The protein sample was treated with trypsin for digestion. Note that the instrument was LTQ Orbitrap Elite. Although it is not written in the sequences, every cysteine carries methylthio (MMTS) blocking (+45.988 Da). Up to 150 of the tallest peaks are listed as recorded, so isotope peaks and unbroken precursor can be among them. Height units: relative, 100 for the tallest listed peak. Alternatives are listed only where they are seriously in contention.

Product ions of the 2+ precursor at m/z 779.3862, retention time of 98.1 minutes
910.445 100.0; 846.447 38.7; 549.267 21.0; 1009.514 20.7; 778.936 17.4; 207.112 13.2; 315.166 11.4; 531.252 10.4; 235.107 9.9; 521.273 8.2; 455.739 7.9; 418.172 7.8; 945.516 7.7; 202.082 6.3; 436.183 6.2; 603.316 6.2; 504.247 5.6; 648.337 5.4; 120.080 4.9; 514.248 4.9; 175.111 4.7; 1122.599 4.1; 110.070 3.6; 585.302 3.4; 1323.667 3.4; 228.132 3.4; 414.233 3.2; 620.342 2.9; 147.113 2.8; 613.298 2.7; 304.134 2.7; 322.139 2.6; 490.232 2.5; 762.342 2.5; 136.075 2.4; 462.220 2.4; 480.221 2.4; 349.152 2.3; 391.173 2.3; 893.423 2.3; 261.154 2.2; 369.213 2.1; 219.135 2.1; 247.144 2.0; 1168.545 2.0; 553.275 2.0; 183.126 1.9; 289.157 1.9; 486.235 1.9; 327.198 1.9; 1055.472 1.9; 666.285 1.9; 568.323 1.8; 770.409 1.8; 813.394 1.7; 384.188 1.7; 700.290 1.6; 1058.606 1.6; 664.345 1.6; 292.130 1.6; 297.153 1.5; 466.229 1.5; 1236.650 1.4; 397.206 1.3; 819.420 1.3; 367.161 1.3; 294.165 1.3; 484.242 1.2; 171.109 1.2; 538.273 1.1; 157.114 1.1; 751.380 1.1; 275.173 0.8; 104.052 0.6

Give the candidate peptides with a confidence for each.
SFSNLVPIM[Oxidation]TYNR (prob. 99%)

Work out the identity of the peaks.
y4 553.275
y6 813.394
y7 910.445
y8 1009.514
y9 1122.599
y10 1236.650
y11 1323.667
b2 235.107
b3 322.139
b4 436.183
b5 549.267
b6 648.337
y7-CH4SO 846.447
y7-NH3 893.423
y8-CH4SO 945.516
y9-CH4SO 1058.606
b3-H2O 304.134
b4-H2O 418.172
b5-H2O 531.252
a2 207.112
a5 521.273
a6 620.342
internal-SN 202.082
internal-SNL-H2O 297.153
internal-SNL 315.166
internal-FSN 349.152
internal-SNLV 414.233
imm. M 104.052
imm. F 120.080
imm. Y 136.075

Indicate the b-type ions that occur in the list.
b2, b3, b4, b5 and b6.

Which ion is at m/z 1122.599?
The peak at m/z 1122.599 is the ion y9, which here means the last 9 residues (LVPIMTYNR), charge 1+.